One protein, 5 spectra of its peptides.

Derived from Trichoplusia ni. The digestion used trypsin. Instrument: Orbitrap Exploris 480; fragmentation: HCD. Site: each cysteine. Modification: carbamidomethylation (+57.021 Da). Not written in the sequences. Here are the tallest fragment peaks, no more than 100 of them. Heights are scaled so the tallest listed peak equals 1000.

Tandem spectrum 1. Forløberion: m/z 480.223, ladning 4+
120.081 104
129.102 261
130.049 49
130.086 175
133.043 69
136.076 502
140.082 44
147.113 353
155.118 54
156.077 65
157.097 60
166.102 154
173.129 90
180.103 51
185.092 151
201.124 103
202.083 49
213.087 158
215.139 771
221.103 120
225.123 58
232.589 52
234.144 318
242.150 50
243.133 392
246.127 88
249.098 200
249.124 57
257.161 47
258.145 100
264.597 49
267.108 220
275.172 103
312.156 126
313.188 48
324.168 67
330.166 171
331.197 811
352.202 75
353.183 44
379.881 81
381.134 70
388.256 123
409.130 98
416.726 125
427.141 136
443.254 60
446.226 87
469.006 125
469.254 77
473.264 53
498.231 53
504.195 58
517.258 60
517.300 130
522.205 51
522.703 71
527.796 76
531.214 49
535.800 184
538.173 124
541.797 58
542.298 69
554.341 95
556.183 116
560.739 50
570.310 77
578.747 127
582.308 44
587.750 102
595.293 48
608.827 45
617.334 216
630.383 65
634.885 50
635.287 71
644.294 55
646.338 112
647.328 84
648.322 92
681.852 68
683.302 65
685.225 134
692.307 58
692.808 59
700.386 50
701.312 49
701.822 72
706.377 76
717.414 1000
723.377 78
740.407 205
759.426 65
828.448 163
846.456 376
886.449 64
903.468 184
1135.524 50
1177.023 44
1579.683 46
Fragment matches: 331.197: y3 | 136.076: immonium Y | 147.113: y1 | 234.144: y2 | 129.102: y1-H2O | 267.108: b2 | 617.334: y11^2 | 249.098: b2-H2O | 535.800: y10^2 | 130.086: y1-NH3 | 166.102: y3^2 | 427.141: b3 | 685.225: b5 | 578.747: b9-H2O^2 | 538.173: b4-H2O | 556.183: b4 | 587.750: b9^2 | 409.130: b3-H2O | 446.226: y4 | 635.287: b10-H2O^2 | 522.703: b8-NH3^2 | 133.043: immonium C(cam) | 681.852: y12^2 | 517.258: y5 | 157.097: y3-H2O^2 | 692.808: b11-NH3^2 | 692.307: b11-H2O^2 | 644.294: b10^2 | 522.205: b8-H2O^2 | 531.214: b8^2 | 701.312: b11^2 | 313.188: y3-H2O | 608.827: y11-NH3^2
Interpretation: EHCEEYGRLLNADPSK
P(correct): 0.99

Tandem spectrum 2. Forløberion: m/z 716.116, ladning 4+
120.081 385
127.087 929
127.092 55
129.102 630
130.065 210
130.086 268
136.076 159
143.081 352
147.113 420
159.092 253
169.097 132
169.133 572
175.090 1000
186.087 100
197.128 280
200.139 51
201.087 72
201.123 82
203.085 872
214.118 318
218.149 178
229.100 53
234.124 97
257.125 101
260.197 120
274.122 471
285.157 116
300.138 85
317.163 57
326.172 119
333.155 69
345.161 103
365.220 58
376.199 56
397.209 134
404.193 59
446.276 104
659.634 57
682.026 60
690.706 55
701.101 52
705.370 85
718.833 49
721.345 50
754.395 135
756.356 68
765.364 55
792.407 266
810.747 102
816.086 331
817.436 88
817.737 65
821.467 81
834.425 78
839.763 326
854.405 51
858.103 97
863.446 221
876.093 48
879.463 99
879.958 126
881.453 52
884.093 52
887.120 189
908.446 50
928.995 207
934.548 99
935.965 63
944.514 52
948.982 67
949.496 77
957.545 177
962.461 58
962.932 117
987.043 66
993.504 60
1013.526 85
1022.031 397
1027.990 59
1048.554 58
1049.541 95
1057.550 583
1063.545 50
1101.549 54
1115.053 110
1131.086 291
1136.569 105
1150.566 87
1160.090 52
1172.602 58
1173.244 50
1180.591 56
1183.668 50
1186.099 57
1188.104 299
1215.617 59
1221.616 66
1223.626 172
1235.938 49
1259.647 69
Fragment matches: 175.090: a2 | 203.085: b2 | 129.102: y1-H2O | 1057.550: y18^2 | 274.122: b3 | 147.113: y1 | 1022.031: y17^2 | 120.081: immonium F | 143.081: internal-AA | 816.086: y21^3 | 839.763: y22^3 | 214.118: internal-VN | 1188.104: y20^2 | 1131.086: y19^2 | 130.086: y1-NH3 | 792.407: y20^3 | 159.092: immonium W | 863.446: y23^3 | 928.995: y16^2 | 887.120: y24^3 | 218.149: y2 | 1223.626: y21^2 | 754.395: y19^3 | 879.958: y15^2 M+1 | 285.157: internal-AAAA | 345.161: b4 | 257.125: internal-AAN | 186.087: internal-AN | 934.548: y8 | 879.463: y15^2 | 705.370: y18^3 | 1013.526: y17-NH3^2 | 201.123: y2-NH3 | 821.467: y7 | 333.155: internal-ANF | 404.193: internal-AANF | 365.220: y3 | 1048.554: y18-H2O^2 | 317.163: a4 | 200.139: y2-H2O
Interpretation: AMAAAANFAWVNRSSMTFLTRQAFAK
P(correct): 0.99

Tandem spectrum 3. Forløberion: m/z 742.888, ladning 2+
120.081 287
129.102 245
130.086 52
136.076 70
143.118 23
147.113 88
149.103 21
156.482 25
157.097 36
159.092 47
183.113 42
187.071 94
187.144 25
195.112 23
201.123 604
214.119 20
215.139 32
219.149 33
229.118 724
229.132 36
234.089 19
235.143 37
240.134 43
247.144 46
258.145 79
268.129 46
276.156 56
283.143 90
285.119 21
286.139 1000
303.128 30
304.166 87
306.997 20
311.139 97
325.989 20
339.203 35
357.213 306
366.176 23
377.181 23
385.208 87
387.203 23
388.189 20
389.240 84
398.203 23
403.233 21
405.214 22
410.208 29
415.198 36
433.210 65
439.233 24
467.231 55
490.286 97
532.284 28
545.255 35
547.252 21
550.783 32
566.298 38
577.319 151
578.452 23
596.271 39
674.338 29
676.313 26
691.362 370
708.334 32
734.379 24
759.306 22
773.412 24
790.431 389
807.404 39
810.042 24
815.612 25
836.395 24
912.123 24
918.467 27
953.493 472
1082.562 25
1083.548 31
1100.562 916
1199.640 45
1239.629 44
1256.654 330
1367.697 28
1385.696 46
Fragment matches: 286.139: b3 | 1100.562: y9 | 229.118: b2 | 201.123: a2 | 953.493: y8 | 790.431: y7 | 691.362: y6 | 1256.654: y11 | 357.213: a4 | 120.081: immonium F | 129.102: y1-H2O | 577.319: y5 | 490.286: y4 | 311.139: internal-FY | 187.071: internal-EG | 283.143: internal-FY-CO | 147.113: y1 | 304.166: internal-GVF | 385.208: b4 | 389.240: y3 | 258.145: a3 | 136.076: immonium Y | 433.210: internal-EGVF | 276.156: y2 | 467.231: internal-GVFY | 130.086: y1-NH3 | 1385.696: y12 | 247.144: internal-VF | 268.129: b3-H2O | 1199.640: y10 | 1239.629: y11-NH3 | 157.097: internal-GV | 219.149: internal-VF-CO | 215.139: internal-TL | 550.783: y9^2 | 303.128: internal-NST | 410.208: internal-VFY | 674.338: y6-NH3 | 187.144: internal-TL-CO | 734.379: prec-NH3^2 | 387.203: y7-NH3^2 | 377.181: internal-YVN | 285.119: internal-NST-H2O | 214.119: internal-VN
Interpretation: VEGVFYVNSTLEK
P(correct): 0.99

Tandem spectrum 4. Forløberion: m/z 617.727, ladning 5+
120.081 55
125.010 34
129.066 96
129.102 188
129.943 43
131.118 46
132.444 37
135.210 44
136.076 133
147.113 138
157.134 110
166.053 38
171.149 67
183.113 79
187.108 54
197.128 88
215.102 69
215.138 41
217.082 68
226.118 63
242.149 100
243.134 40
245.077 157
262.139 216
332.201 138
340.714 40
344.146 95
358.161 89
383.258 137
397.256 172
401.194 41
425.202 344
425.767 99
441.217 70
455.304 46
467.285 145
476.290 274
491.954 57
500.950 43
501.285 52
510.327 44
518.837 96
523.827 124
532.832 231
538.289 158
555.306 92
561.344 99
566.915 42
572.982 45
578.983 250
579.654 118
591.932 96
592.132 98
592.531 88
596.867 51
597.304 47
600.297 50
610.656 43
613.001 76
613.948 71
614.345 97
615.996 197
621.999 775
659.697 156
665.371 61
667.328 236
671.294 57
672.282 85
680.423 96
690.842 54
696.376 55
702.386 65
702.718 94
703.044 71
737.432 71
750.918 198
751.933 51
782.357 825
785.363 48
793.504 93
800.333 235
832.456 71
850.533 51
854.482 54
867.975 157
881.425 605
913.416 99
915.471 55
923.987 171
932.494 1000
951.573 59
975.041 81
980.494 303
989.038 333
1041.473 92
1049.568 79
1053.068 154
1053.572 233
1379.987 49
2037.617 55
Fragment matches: 932.494: b18^2 | 782.357: y6 | 621.999: b18^3 | 881.425: y7 | 425.202: y3 | 989.038: b19^2 | 980.494: y8 | 476.290: b9^2 | 578.983: b17^3 | 667.328: y5 | 1053.572: b20^2 M+1 | 532.832: b10^2 | 262.139: y2 | 750.918: b15^2 | 129.102: y1-H2O | 397.256: b7^2 | 923.987: b18-NH3^2 | 538.289: y4 | 245.077: internal-DE | 867.975: b17^2 | 659.697: b19^3 | 1053.068: b20^2 | 467.285: b9-H2O^2 | 147.113: y1 | 332.201: b6-NH3^2 | 136.076: immonium Y | 523.827: b10-H2O^2 | 242.149: internal-QL | 561.344: b11^2 | 425.767: b8^2 | 680.423: b6 | 129.066: internal-GA | 344.146: internal-VDE | 702.718: b20^3 M+1 | 793.504: b7 | 555.306: b16^3 | 358.161: internal-DEI | 197.128: internal-TL-H2O | 832.456: b16^2 | 441.217: y7^2 | 215.102: internal-VD | 217.082: internal-DE-CO | 702.386: b20^3 | 226.118: internal-PQ | 951.573: b9 | 187.108: internal-VD-CO | 501.285: b15^3 M+1 | 850.533: b8 | 596.867: b12^2 | 455.304: b4 | 500.950: b15^3 | 215.138: internal-TL | 243.134: internal-EI | 340.714: b6^2
Interpretation: KRGLPQLGTLGAGNHYAEIQVVDEIYDK
P(correct): 0.99

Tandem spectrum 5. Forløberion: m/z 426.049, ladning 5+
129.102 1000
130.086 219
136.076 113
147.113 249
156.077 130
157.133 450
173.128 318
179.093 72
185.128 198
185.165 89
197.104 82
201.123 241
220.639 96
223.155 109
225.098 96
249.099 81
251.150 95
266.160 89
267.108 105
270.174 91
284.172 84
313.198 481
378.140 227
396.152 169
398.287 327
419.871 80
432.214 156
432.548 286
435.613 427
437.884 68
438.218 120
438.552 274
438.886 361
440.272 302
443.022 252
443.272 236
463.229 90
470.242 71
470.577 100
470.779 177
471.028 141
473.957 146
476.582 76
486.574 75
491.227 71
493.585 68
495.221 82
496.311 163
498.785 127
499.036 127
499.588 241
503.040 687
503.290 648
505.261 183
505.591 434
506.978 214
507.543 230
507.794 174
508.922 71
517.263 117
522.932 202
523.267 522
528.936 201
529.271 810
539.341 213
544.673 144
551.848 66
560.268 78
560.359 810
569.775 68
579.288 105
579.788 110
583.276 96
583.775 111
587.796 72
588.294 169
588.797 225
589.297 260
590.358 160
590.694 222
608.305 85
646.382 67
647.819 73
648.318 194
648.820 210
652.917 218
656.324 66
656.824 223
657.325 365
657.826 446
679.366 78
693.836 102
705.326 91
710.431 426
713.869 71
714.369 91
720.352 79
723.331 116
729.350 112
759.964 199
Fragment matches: 129.102: y1-H2O | 560.359: y9^2 | 435.613: y11^3 | 710.431: y12^2 | 440.272: y3 | 147.113: y1 | 201.123: a2 | 378.140: internal-EEH-H2O | 590.694: y15^3 M+1 | 130.086: y1-NH3 | 652.917: y11^2 | 506.978: y13^3 | 539.341: y4 | 759.964: y13^2 | 396.152: internal-EEH | 590.358: y15^3 | 473.957: y12^3 | 544.673: y14^3 | 220.639: y3^2 | 270.174: y4^2 | 608.305: b5 | 495.221: b4 | 551.848: y9-NH3^2
Interpretation: VEEHIVDGKPRTLLVHRK
P(correct): 0.99

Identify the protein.
RNA-splicing ligase RtcB homolog (LOC113508025, A0A7E5X325).

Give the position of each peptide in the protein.
VEGVFYVNSTLEK (33-45), EHCEEYGRLLNADPSK (192-207), KRGLPQLGTLGAGNHYAEIQVVDEIYDK (214-241), AMAAAANFAWVNRSSMTFLTRQAFAK (310-335), VEEHIVDGKPRTLLVHRK (359-376).

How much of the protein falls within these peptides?
101 of 506 residues covered (20%).